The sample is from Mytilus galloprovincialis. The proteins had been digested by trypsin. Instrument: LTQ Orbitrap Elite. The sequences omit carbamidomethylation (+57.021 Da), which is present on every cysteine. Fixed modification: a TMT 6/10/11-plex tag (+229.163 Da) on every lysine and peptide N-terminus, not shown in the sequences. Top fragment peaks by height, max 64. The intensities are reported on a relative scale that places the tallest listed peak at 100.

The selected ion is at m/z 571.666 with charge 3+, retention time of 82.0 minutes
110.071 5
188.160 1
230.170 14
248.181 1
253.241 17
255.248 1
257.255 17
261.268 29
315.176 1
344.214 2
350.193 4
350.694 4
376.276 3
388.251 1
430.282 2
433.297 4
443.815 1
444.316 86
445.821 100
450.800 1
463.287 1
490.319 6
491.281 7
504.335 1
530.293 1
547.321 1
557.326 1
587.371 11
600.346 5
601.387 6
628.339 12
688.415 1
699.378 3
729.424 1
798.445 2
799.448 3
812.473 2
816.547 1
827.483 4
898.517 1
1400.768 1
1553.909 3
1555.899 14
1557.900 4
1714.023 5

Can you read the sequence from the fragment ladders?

A neutral mass of 1711.976 Da follows from the precursor at m/z 571.666 with charge 3+.

For the y series, read from the C-terminus and start from water plus a proton (19.018):
y1 376.276: +357.258 = K(+229.16)
y2 433.297: +57.021 = G
y3 490.319: +57.022 = G
y4 587.371: +97.052 = P
y5 688.415: +101.044 = T
Step from the last y ion to MH+: 1024.57 = an open gap

b series, N-terminal residue first, counted from a proton (1.007):
b1 344.214: +343.207 = N with the terminal +229.16
b2 491.281: +147.067 = F
b3 628.339: +137.058 = H
b4 699.378: +71.039 = A
b5 798.445: +99.067 = V

Given the precursor mass, the b ion at 798.445 and the y ion at 688.415 break bonds that are 227.13 apart: a gap, perhaps A + R, or L/I + N, or Q + V

These steps get as far as NFHAV[227.13]TPGGK, leaving the gaps open.

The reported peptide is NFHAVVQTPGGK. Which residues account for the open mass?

227.13 = VQ (calculated 227.127)
Its calculated mass is 1711.978 Da, and the precursor gives 1711.976.

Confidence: 99%
Fragment assignments: 110.071 [Imm-H], 230.170 [tag ion], 344.214 [b(1)], 350.193 [b(4)++], 376.276 [y(1)], 433.297 [y(2)], 463.287 [a(2)], 490.319 [y(3)], 491.281 [b(2)], 587.371 [y(4)], 600.346 [a(3)], 628.339 [b(3)], 688.415 [y(5)], 699.378 [b(4)], 798.445 [b(5)], 799.448 [y(6)-NH3], 898.517 [y(7)-NH3]